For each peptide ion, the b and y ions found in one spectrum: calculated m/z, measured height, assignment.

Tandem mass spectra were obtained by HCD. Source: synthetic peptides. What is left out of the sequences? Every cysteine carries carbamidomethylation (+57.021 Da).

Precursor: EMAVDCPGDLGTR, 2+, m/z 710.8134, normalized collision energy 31
175.119   0.04 (y1)
261.090   0.28 (b2)
276.167   0.02 (y2)
332.127   0.32 (b3)
333.188   0.10 (y3)
358.190   0.03 (y7 2+)
431.196   0.03 (b4)
438.206   0.09 (y8 2+)
446.272   0.34 (y4)
545.253   0.02 (y10 2+)
546.223   0.02 (b5)
561.299   0.03 (y5)
618.321   0.07 (y6)
715.373   0.98 (y7)
875.404   0.62 (y8)
990.431   1.00 (y9)
1089.499   0.29 (y10)
1160.536   0.28 (y11)

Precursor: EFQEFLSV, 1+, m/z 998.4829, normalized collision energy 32
205.118   0.09 (y2)
277.118   0.45 (b2)
405.177   1.00 (b3)
465.271   0.03 (y4)
534.219   0.54 (b4)
681.288   0.18 (b5)
794.372   0.08 (b6)

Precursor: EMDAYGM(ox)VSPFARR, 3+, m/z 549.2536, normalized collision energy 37
175.119   0.76 (y1)
261.090   0.08 (b2)
323.693   0.41 (y5 2+)
367.209   0.41 (y6 2+)
376.117   0.05 (b3)
416.743   0.35 (y7 2+)
490.261   0.16 (y8 2+)
518.771   1.00 (y9 2+)
600.303   0.54 (y10 2+)
635.822   0.30 (y11 2+)
646.378   0.32 (y5)
693.335   0.38 (y12 2+)
733.410   0.22 (y6)
832.479   0.08 (y7)
979.514   0.05 (y8)

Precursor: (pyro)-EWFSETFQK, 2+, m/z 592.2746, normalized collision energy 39
147.113   1.00 (y1)
275.171   0.30 (y2)
298.119   0.33 (b2)
422.240   0.25 (y3)
523.287   0.22 (y4)
652.330   0.18 (y5)
739.362   0.46 (y6)

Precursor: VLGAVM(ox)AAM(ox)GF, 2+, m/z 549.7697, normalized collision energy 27
166.086   1.00 (y1)
213.160   0.33 (b2)
223.108   0.63 (y2)
270.181   0.13 (b3)
341.218   0.16 (b4)
370.143   0.34 (y3)
440.287   0.07 (b5)
441.180   0.08 (y4)
512.217   0.13 (y5)
587.322   0.13 (b6)
658.359   0.15 (b7)
659.253   0.14 (y6)
729.396   0.20 (b8)
758.321   0.05 (y7)
876.432   0.13 (b9)
886.380   0.09 (y9)
999.464   0.02 (y10)

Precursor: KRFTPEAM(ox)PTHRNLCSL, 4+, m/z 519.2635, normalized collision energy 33
110.071   0.19 (imm. H)
132.102   1.00 (y1)
216.640   0.08 (b3 2+)
219.134   0.99 (y2)
267.163   0.17 (b4 2+)
285.203   0.07 (b2)
315.690   0.14 (b5 2+)
379.165   0.13 (y3)
380.211   0.29 (b6 2+)
415.730   0.40 (b7 2+)
432.272   0.04 (b3)
438.220   0.12 (b11 3+)
450.229   0.07 (y7 2+)
489.247   0.36 (b8 2+)
490.254   0.12 (b12 3+)
514.578   0.27 (y13 3+)
528.268   0.24 (b13 3+)
533.319   0.30 (b4)
549.280   0.40 (y9 2+)
565.963   0.33 (b14 3+)
619.307   0.42 (b15 3+)
622.797   0.14 (y10 2+)
648.317   0.33 (b16 3+)
649.317   0.17 (y16 3+)
658.316   0.33 (y11 2+)
722.837   0.13 (y12 2+)
759.415   0.11 (b6)
762.393   0.14 (y6)
771.364   0.32 (y13 2+)
791.899   0.04 (b13 2+)
830.452   0.12 (b7)
848.441   0.08 (b14 2+)
899.452   0.12 (y7)
977.487   0.05 (b8)
1000.499   0.02 (y8)
1097.552   0.15 (y9)

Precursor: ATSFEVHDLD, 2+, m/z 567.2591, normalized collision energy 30
134.045   0.19 (y1)
173.092   0.79 (b2)
247.129   0.06 (y2)
260.124   0.03 (b3)
362.156   0.02 (y3)
437.701   0.10 (y7 2+)
444.198   0.02 (b8 2+)
499.215   0.75 (y4)
531.741   0.06 (y9 2+)
536.235   0.03 (b5)
598.283   0.40 (y5)
635.304   0.02 (b6)
727.326   0.54 (y6)
874.394   0.49 (y7)
887.389   0.09 (b8)
961.426   1.00 (y8)
1000.473   0.03 (b9)
1062.474   0.08 (y9)

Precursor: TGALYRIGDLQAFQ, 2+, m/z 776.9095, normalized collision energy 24
147.076   0.10 (y1)
159.076   0.03 (b2)
230.114   0.13 (b3)
294.145   0.20 (y2)
343.198   0.07 (b4)
365.182   0.08 (y3)
493.241   0.05 (y4)
506.261   0.03 (b5)
530.793   0.03 (b10 2+)
594.822   0.43 (b11 2+)
606.325   0.02 (y5)
630.341   1.00 (b12 2+)
662.362   0.13 (b6)
703.875   0.27 (b13 2+)
775.446   0.11 (b7)
832.468   0.06 (b8)
891.457   0.02 (y8)
947.495   0.09 (b9)
1047.558   0.03 (y9)
1060.579   0.14 (b10)
1188.637   0.24 (b11)
1210.621   0.05 (y10)
1259.674   0.32 (b12)
1406.743   0.08 (b13)